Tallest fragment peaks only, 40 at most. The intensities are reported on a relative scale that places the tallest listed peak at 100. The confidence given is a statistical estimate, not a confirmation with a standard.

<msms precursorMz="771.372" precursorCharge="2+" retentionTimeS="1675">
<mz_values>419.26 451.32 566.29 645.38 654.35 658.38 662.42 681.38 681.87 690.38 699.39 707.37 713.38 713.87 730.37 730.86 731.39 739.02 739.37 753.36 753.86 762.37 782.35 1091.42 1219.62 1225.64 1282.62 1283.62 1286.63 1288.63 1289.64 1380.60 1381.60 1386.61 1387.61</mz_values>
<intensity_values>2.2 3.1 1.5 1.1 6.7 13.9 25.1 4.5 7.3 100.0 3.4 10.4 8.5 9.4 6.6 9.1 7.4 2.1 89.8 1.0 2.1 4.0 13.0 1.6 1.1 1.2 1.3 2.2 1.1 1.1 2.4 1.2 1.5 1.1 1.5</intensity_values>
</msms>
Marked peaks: 451.32 is y1+ | 662.42 is y3+ | 419.26 is b1+ | 566.29 is b2+ | 1091.42 is b6+ | 645.38 is y3-NH3+ | 782.35 is b4-H3PO4+ | 739.37 is p-CH4SO++ | 762.37 is p-H2O++
Putative IDs:
  [+304.2071]-NM[+15.9949]M[+15.9949]S[+79.9663]PNK[+304.2071] (0.90)
Modifications: a TMTpro tag on the N-terminus, oxidation on M2, oxidation on M3, phosphorylation on S4 and a TMTpro tag on K7; Calculated mass: 1540.7276 Da; Share of listed intensity explained: 40%; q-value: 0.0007; From protein: CDT1-like protein, putative (PF3D7_1343300, A0A5K1K996); Residues: 150-156; Neutral mass: 1540.729 Da; Residues the ladder does not order: M3-S4, P5-N6

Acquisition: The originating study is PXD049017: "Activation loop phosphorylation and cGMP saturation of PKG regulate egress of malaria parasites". The analysed material came from Plasmodium falciparum 3D7. Experimental condition: strain: 3D7; material: schizonts; treatment: compound 2 for 2 h then washout for 15 min; extract: phosphopeptides (SMOAC TiO2 and Fe-NTA), high pH reversed-phase fraction; tmt mix: PKG-GFP control, pkg T695A and pkg T695E lines (rapamycin treated), 3 biological x 2 technical replicates; fraction: 4. Digestion: trypsin. Measured on Orbitrap Eclipse (CID).